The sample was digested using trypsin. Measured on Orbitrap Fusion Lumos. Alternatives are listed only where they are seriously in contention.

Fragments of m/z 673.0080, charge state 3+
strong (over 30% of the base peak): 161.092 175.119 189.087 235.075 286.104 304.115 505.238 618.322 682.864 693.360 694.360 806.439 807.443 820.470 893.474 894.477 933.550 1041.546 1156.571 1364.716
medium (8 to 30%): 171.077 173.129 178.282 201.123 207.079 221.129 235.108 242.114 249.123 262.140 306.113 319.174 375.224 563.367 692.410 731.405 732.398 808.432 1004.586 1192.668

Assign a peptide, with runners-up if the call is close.
1. M[+15.9949]SATFVGN[+0.9840]STAIQELFKR (confidence 95%)

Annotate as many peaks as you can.
y1: 175.119
y4: 563.367
y5: 692.410
y6: 820.470
y7: 933.550
y8: 1004.586
y10: 1192.668
y12: 1364.716
y12(2+): 682.864
y13(2+): 732.398
b2: 235.075
b3: 306.113
b2-64: 171.077
b3-64: 242.114
a2: 207.079
internal N[+0.9840]ST-18: 286.104
internal N[+0.9840]ST: 304.115

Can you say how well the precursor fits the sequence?
Theoretical m/z = 673.0068, thus error = +1.8 ppm.

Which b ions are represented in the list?
b2 and b3.

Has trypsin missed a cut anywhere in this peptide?
The missed-cleavage count is 1, with no cut after K17.

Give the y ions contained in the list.
y1, y4, y5, y6, y7, y8, y10, y12 and y13.